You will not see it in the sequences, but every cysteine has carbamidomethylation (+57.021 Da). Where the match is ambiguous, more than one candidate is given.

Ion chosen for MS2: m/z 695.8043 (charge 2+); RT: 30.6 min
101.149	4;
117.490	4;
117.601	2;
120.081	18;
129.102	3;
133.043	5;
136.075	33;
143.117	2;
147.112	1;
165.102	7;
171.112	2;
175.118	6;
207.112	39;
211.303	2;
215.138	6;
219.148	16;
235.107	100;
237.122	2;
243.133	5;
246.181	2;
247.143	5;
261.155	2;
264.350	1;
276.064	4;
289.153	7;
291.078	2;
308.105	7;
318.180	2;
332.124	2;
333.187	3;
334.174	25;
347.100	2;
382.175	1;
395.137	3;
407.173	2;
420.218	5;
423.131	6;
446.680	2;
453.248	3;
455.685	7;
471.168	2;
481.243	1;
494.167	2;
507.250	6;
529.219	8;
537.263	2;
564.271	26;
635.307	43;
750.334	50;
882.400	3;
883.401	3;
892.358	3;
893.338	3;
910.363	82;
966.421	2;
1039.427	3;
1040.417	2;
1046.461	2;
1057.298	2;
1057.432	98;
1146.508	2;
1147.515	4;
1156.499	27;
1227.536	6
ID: YAVFCDAGSSGTR [firm]
Mods: only the fixed ones | Formula: C58H87N17O21S | Calculated monoisotopic mass: 1389.5983 Da | Error: -3.1 ppm | Matched intensity: 90% | Bonds covered: 11 of 12 | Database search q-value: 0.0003 | Protein: Ectonucleoside triphosphate diphosphohydrolase 1-like (LOC116307083, A0A6P8J528) | Location: 38-50 | Measured neutral mass: 1389.594 Da
What each peak is:
101.149	4 [?];
117.490	4 [?];
117.601	2 [?];
120.081	18 [Imm-F];
129.102	3 [?];
133.043	5 [Imm-C(cam)];
136.075	33 [Imm-Y];
143.117	2 [int(AV-CO)];
147.112	1 [?];
165.102	7 [?];
171.112	2 [int(AV)];
175.118	6 [y1];
207.112	39 [a2];
211.303	2 [?];
215.138	6 [?];
219.148	16 [int(VF-CO)];
235.107	100 [b2];
237.122	2 [?];
243.133	5 [?];
246.181	2 [?];
247.143	5 [int(VF)];
261.155	2 [?];
264.350	1 [?];
276.064	4 [int(CD)];
289.153	7 [?];
291.078	2 [?];
308.105	7 [int(FC)];
318.180	2 [int(AVF)];
332.124	2 [?];
333.187	3 [y3];
334.174	25 [b3];
347.100	2 [int(CDA)];
382.175	1 [?];
395.137	3 [?];
407.173	2 [int(VFC)];
420.218	5 [y4];
423.131	6 [int(FCD)];
446.680	2 [y9-H2O++];
453.248	3 [a4];
455.685	7 [y9++];
471.168	2 [?];
481.243	1 [b4];
494.167	2 [int(FCDA)];
507.250	6 [y5];
529.219	8 [y10++];
537.263	2 [?];
564.271	26 [y6];
635.307	43 [y7];
750.334	50 [y8];
882.400	3 [?];
883.401	3 [?];
892.358	3 [y9-H2O];
893.338	3 [y9-NH3];
910.363	82 [y9];
966.421	2 [?];
1039.427	3 [y10-H2O];
1040.417	2 [b10-H2O];
1046.461	2 [?];
1057.298	2 [?];
1057.432	98 [y10];
1146.508	2 [?];
1147.515	4 [?];
1156.499	27 [y11];
1227.536	6 [y12]

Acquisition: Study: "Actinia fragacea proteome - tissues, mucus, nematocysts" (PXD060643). In terms of species, the sample is from Actinia fragacea. Protein cleavage by trypsin. Recorded with HCD fragmentation (instrument: Q Exactive HF).